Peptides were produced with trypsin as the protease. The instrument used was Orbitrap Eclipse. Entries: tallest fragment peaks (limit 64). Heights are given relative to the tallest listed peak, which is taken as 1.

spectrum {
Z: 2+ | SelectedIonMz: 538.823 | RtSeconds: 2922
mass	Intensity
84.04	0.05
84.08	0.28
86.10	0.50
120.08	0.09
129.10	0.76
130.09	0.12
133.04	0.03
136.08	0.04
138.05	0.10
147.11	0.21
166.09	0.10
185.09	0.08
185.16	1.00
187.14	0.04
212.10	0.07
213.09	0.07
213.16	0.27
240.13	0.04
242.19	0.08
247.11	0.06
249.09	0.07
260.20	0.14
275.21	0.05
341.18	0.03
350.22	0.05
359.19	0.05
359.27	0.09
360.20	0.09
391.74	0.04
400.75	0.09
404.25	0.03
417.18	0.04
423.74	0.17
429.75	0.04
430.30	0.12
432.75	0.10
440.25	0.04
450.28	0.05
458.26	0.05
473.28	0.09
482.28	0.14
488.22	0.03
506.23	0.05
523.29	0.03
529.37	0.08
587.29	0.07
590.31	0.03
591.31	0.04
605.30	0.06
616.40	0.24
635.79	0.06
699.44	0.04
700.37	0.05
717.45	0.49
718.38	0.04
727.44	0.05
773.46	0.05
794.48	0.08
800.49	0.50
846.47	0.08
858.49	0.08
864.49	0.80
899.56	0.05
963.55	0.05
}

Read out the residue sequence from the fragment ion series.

The precursor at m/z 538.823 with charge 2+ has a neutral mass of 1075.631 Da.

Start at 19.018 (water plus a proton) and follow the y series from the C-terminus:
y1 147.11: +128.09 = K
y2 260.20: +113.09 = L/I
y3 359.27: +99.07 = V
y4 430.30: +71.03 = A
y5 529.37: +99.07 = V
y6 616.40: +87.03 = S
y7 717.45: +101.05 = T
y8 864.49: +147.04 = M(+15.99)
y9 963.55: +99.06 = V
From the final y ion to the full peptide (MH+): 113.09 = L/I

From the N-terminus, the b series, with one proton (1.007) as its origin:
b2 213.16: +212.15 = possibly L/I + V (order not shown)
b3 360.20: +147.04 = M(+15.99)
b ion 718.38: +358.18 = a gap, not read here
What is left from the last b ion to MH+ less water: 340.25 = a gap, not read here

Peptide matched to the spectrum: LVM[+15.9949]TSVAVLK, computed mass 1075.631 Da. These steps cannot tell L from I.

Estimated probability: 99%
Assignments: {"immonium K-NH3": 84.08, "immonium L/I": 86.10, "y1-H2O+": 129.10, "y1-NH3+": 130.09, "y1+": 147.11, "a2+": 185.16, "b2+": 213.16, "y2-H2O+": 242.19, "int. VM[+15.9949]": 247.11, "int. M[+15.9949]T": 249.09, "y2+": 260.20, "y7-H2O++": 350.22, "int. TSVA": 359.19, "y3+": 359.27, "b3+": 360.20, "y8-CH4SO++": 400.75, "y8-H2O++": 423.74, "y4+": 430.30, "y8++": 432.75, "y9-CH4SO++": 450.28, "y9-H2O++": 473.28, "y9++": 482.28, "y5+": 529.37, "y6+": 616.40, "y7-H2O+": 699.44, "b7-H2O+": 700.37, "y7+": 717.45, "b7+": 718.38, "y8-CH4SO+": 800.49, "y8-H2O+": 846.47, "y8+": 864.49, "y9-CH4SO+": 899.56, "y9+": 963.55}